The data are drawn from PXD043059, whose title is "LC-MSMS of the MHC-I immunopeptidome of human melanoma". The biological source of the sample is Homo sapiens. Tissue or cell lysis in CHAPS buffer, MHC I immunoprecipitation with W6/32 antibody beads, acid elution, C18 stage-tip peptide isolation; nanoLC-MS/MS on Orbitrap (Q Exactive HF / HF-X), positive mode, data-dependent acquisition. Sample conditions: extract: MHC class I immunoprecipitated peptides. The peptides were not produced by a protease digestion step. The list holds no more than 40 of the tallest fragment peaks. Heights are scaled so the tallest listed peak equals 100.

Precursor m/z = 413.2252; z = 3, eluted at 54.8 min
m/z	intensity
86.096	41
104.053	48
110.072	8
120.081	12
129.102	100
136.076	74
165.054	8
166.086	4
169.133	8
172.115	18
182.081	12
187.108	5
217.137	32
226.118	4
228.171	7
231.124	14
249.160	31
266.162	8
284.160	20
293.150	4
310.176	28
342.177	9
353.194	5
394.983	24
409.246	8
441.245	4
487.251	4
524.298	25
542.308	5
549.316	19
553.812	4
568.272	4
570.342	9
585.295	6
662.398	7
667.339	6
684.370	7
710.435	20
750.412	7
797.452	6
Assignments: imm(Y) at 136.08, imm(M) at 104.05, imm(L/I) at 86.10, a2 at 217.14, y2 at 310.18, y1 at 182.08, int(NNL) at 342.18, y3 at 409.25, y6 at 750.41, y2-NH3 at 293.15, y9²⁺ at 553.81, int(NNLV) at 441.25
Ranked matches: {"MLDKNNLVKY": "99%"}
Mods: none | Molecular formula: C55H92N14O16S | Error: +0.1 ppm | Bond coverage: 5 of 9 | Source protein: U5 small nuclear ribonucleoprotein 200 kDa helicase (SNRNP200, O75643) | Residues: 963-972 | Neutral mass: 1236.654 Da